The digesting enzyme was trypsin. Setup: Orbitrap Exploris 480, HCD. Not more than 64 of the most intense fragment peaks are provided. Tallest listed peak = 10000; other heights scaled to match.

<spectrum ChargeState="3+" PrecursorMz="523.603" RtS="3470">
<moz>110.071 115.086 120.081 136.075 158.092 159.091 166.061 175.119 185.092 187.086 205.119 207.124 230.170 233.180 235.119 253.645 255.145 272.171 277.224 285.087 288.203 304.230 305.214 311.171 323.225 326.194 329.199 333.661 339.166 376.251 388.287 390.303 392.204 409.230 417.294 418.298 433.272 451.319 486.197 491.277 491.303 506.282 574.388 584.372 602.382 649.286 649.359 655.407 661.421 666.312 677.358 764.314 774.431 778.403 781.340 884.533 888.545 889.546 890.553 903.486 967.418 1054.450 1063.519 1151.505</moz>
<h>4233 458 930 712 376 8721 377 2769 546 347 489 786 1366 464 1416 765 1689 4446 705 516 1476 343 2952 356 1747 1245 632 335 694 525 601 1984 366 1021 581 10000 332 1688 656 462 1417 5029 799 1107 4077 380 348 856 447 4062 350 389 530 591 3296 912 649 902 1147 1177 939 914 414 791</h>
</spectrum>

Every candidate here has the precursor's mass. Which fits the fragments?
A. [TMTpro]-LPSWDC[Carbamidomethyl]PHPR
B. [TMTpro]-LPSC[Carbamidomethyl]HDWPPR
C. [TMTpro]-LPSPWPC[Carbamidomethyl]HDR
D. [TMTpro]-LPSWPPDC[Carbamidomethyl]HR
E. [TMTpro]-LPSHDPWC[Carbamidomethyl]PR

Selected: A, [TMTpro]-LPSWDC[Carbamidomethyl]PHPR. For the b and y ions, the match counts are 16 for A, 7 for B, 6 for C, 7 for D and 7 for E.

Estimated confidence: 99%
What each peak is: 418.298 (b1), 159.091 (imm(W)), 506.282 (y4), 272.171 (y2), 110.071 (imm(H)), 602.382 (b3), 666.312 (y5), 781.340 (y6), 305.214 (whole tag), 175.119 (y1), 390.303 (a1), 255.145 (y2-NH3), 235.119 (int PH), 903.486 (b5), 584.372 (b3-H2O), 409.230 (y3), 967.418 (y7), 1054.450 (y8), 574.388 (a3), 1151.505 (y9), 207.124 (int PH-CO), 253.645 (y4²⁺), 486.197 (int PSWD), 185.092 (int PS), 205.119 (y3²⁺), 1063.519 (b6), 764.314 (y6-NH3), 649.286 (y5-NH3), 158.092 (y1-NH3), 392.204 (y3-NH3), 333.661 (y5²⁺)